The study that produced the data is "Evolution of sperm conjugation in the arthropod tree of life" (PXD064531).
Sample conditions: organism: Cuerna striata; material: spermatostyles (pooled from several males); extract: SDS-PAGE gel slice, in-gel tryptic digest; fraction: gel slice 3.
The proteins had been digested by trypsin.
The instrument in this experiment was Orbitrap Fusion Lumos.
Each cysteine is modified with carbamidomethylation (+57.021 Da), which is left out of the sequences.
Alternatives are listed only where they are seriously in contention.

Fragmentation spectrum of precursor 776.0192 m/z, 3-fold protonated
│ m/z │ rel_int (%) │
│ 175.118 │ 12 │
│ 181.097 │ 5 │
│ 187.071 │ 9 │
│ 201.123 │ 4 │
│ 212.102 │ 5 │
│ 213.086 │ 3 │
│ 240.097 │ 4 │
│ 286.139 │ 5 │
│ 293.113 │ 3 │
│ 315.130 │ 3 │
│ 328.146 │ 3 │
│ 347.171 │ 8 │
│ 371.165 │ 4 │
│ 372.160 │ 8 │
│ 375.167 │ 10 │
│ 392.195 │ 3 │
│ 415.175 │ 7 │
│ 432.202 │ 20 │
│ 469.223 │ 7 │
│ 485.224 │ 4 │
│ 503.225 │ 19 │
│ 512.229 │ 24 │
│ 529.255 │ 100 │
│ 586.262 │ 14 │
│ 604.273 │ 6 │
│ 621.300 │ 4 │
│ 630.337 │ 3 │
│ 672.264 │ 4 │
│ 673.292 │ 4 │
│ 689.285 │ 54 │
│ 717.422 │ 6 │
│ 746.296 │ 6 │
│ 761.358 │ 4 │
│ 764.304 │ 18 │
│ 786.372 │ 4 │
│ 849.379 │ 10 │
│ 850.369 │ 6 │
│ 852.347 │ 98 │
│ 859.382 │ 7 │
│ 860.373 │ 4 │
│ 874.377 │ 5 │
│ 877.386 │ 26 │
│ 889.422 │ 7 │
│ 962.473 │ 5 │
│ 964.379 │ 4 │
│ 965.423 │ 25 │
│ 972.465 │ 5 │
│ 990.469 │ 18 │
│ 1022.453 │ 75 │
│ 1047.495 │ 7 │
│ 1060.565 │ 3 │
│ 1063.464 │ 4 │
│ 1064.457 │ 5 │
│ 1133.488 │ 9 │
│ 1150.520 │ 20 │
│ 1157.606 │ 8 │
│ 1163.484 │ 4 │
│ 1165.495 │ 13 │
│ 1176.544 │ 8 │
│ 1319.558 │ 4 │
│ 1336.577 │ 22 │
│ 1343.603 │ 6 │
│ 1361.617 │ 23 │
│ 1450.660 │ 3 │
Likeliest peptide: PGGYQTCLLGEQGLYCPPCR
Conf.: 0.99
Modifications: only the fixed ones
Monoisotopic mass: 2325.0340 Da
From protein: Uncharacterized protein (g.7418, A0A1B6GGH0)
Residues: 67-86
Assignments: y1 175.12, y3 432.20, y4 529.26, y5 689.29, y6 852.35, y7 965.42, y8 1022.45, y9 1150.52, y11 1336.58, b3 212.10, b4 375.17, b5 503.23, b6 604.27, b7 764.30, b8 877.39, b9 990.47, b10 1047.50, b11 1176.54, b13 1361.62, y3-NH3 415.18, y4-NH3 512.23, y5-NH3 672.26, y9-NH3 1133.49, y11-NH3 1319.56, b6-H2O 586.26, b7-H2O 746.30, b8-H2O 859.38, b9-H2O 972.47, b13-H2O 1343.60, a4 347.17, a9 962.47, internal-GE 187.07, internal-GEQ 315.13